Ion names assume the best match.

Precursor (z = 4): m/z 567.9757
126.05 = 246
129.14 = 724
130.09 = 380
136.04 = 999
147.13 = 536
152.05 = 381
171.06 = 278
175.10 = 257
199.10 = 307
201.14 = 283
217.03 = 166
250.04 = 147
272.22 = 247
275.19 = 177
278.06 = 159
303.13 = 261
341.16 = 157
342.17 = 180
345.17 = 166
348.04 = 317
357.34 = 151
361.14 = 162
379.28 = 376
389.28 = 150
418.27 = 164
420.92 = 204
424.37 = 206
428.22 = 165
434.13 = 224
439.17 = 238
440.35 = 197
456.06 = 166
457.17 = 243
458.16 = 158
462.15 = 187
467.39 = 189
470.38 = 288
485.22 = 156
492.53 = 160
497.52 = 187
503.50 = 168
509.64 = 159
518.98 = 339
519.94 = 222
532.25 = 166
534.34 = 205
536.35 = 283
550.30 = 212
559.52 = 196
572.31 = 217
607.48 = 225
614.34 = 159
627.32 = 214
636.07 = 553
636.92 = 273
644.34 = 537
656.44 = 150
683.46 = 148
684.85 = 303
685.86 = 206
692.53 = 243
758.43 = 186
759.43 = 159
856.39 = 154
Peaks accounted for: y1-H2O at 129.14, y1 at 147.13, b2-H2O at 199.10, b2 at 217.03, y2 at 275.19, b10++ at 559.52, y5-H3PO4 at 572.31, y12-H3PO4++ or y17+++ at 684.85, y7-H3PO4 at 758.43, y7 at 856.39
Leading candidate: ESEDNDLGKES(+79.97)EGEDS(+79.97)LKK 0.85; alternatively ES(+79.97)EDNDLGKESEGEDS(+79.97)LKK 0.10
The fragments leave the site open.
PTMs: phosphorylation on S11 and phosphorylation on S16
Formula: C84H139N23O46P2
Share of listed intensity explained: 19%
Source protein: 17S U2 SnRNP complex component HTATSF1 (Htatsf1, Q8BGC0)
Position in protein: 518-536
Taxon: Mus musculus
Residues the ladder does not order: E1-S2, E3-E10, S11-E12, G13-L17

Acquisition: This one is from Mus musculus. The instrument was Orbitrap Fusion Lumos. Fragment m/z values are accurate only to about 0.5.